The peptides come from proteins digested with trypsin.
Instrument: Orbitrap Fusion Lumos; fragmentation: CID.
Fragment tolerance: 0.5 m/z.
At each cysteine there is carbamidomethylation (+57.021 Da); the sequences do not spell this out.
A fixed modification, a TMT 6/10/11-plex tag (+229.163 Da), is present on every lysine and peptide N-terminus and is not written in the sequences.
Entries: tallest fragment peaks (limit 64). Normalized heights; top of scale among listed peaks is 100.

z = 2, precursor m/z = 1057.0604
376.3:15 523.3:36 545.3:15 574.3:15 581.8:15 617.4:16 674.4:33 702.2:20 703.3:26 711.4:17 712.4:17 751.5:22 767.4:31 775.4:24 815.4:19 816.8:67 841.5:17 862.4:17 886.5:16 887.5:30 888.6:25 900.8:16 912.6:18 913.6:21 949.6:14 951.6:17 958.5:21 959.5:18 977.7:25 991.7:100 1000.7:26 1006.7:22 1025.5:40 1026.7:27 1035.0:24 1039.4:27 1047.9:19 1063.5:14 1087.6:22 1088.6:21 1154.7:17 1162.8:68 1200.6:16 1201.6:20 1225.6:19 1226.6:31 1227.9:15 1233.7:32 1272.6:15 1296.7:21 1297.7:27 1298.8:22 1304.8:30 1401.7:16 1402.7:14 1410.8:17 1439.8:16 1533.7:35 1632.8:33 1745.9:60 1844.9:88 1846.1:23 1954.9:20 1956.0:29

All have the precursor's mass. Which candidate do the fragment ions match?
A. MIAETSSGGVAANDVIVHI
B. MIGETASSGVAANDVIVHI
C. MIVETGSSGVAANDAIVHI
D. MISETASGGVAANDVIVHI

MIAETSSGGVAANDVIVHI (A).

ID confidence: 99%
Matched peaks: 951.6 y9, 1439.8 y15, 545.3 b3, 674.4 b4, 775.4 b5, 862.4 b6, 949.6 b7, 1063.5 b9, 1162.8 b10, 1233.7 b11, 1304.8 b12, 1533.7 b14, 1632.8 b15, 1745.9 b16, 1844.9 b17, 991.7 b18++, 711.4 y15-H2O++, 1401.7 b13-NH3, 1047.9 precursor-H2O++, 1402.7 b13-NH3 isotope, 1846.1 b17 isotope